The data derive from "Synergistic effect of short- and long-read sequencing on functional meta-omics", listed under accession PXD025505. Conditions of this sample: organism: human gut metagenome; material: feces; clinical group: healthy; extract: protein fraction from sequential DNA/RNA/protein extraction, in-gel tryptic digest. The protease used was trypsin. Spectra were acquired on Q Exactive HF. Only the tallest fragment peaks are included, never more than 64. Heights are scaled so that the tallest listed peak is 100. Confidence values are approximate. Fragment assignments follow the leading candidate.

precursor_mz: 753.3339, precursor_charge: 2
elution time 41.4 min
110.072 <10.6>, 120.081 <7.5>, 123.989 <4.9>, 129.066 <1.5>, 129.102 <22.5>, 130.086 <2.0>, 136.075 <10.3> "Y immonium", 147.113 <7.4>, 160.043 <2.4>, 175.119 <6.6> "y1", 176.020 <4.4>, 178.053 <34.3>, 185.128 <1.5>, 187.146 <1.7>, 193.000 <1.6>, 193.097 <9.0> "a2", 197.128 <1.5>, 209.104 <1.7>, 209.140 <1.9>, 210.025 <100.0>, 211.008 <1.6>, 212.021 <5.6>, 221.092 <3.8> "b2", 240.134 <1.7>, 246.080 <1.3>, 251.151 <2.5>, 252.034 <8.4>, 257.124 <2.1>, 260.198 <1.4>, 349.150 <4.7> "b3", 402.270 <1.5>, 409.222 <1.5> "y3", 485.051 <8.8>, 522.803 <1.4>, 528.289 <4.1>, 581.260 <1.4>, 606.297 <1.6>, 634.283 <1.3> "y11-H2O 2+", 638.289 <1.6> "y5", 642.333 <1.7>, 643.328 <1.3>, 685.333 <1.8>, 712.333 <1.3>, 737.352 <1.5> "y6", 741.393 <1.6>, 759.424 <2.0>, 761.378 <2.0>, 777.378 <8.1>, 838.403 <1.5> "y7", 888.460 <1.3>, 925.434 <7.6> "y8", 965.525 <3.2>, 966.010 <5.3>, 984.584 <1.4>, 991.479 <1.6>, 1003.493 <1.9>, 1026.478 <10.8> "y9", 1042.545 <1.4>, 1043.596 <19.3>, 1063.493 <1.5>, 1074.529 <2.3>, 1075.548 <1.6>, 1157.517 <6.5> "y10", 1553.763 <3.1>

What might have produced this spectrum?
GYQMTSTVNDAYR (fairly high, 90%)

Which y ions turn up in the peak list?
y1, y3, y5, y6, y7, y8, y9 and y10.

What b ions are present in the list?
b2 and b3.